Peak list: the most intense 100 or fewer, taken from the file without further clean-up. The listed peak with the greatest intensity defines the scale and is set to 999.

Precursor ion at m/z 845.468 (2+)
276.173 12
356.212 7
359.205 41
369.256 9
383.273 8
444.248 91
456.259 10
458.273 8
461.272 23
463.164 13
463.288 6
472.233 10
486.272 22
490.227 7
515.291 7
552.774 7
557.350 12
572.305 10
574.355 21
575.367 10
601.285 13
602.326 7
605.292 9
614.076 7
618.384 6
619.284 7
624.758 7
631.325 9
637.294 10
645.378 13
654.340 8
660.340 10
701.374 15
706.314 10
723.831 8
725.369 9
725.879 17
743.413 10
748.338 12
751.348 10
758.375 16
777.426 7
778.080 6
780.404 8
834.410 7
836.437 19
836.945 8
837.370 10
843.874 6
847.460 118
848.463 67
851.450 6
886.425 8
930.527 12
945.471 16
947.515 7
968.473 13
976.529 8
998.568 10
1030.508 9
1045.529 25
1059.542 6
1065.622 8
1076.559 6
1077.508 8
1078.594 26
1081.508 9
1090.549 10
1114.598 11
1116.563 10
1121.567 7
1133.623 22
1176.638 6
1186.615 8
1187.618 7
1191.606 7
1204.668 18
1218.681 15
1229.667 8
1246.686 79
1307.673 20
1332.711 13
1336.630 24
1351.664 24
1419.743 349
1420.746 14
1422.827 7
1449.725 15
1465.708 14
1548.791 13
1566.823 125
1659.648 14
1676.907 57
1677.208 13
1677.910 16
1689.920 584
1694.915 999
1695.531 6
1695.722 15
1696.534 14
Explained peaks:
444.248,y4
947.515,y8
1076.559,y9 +E
1204.668,y10 +K
1307.673,y11 +C
654.340,y11²⁺
383.273,b4
486.272,b5 +C
743.413,b7 +KE
1133.623,b10 +NYL
1246.686,b11 +L
1059.542,y9-NH3
1116.563,b10-NH3
1229.667,b11-NH3
Sequences that fit:
- VAVLCKENYLLPEAK | fair

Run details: This sample is of Homo sapiens origin. Digested with trypsin. Spectrometer: maXis.